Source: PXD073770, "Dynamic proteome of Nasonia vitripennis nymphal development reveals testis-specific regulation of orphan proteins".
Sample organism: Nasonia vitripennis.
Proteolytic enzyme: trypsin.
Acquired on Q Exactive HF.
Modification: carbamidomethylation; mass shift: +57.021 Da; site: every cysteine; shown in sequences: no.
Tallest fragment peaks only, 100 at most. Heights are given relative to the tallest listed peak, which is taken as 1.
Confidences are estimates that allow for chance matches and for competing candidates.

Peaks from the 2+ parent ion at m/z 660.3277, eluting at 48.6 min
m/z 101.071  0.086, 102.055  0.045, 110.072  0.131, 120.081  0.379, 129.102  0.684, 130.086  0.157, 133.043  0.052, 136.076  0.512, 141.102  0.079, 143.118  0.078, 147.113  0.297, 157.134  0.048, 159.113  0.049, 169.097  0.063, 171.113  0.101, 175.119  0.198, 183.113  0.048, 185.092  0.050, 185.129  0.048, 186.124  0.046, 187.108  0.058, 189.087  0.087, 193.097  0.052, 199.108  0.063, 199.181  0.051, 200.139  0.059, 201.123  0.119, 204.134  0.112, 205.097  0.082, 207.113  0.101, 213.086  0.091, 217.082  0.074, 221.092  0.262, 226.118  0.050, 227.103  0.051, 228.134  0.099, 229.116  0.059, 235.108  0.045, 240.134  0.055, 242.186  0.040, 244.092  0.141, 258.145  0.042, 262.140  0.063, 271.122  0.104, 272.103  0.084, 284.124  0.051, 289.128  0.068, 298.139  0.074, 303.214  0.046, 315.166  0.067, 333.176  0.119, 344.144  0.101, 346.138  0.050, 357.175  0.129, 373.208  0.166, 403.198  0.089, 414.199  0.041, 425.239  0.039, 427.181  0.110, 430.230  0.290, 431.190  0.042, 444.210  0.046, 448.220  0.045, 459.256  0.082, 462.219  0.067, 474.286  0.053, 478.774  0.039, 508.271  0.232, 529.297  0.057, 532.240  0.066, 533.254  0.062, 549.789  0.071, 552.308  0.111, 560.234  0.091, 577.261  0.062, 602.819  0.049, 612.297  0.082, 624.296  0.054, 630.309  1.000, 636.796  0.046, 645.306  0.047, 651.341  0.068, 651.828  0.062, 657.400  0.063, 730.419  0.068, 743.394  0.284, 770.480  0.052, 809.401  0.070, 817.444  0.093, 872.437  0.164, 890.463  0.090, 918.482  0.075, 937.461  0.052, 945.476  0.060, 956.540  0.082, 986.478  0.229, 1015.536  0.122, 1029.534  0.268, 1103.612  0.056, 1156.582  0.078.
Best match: YGLNELPAEEGK (99%)
Modified residues: none | Monoisotopic mass: 1318.6405 Da | Error: +0.3 ppm | Protein: Calcium-transporting ATPase (100113791, A0A7M7T782) | Position in protein: 36-47 | Taxon: Nasonia vitripennis | Precursor neutral mass: 1318.641 Da
Marked peaks: immonium E = 102.06 | y1-18 = 129.10 | y1-17 = 130.09 | immonium Y = 136.08 | y1 = 147.11 | y2-18 = 186.12 | y2-17 = 187.11 | a2 = 193.10 | y2 = 204.13 | b2 = 221.09 | int PAE = 298.14 | y3-18 = 315.17 | y3 = 333.18 | int LNE = 357.18 | int GLNE = 414.20 | int PAEE = 427.18 | b4-17 = 431.19 | y4-18 = 444.21 | b4 = 448.22 | y4 = 462.22 | y5 = 533.25 | b5-17 = 560.23 | b5 = 577.26 | y6-18 = 612.30 | y6 = 630.31 | y7 = 743.39 | y8 = 872.44 | y9 = 986.48 | y11 = 1156.58
Likely also present: DTFGELKVPADK/2 at m/z 660.35, with b2 = 217.08 | y2 = 262.14 | y4 = 430.23 | y5 = 529.30 | y7 = 770.48 | b8 = 890.46 | y9 = 956.54 | y10 = 1103.61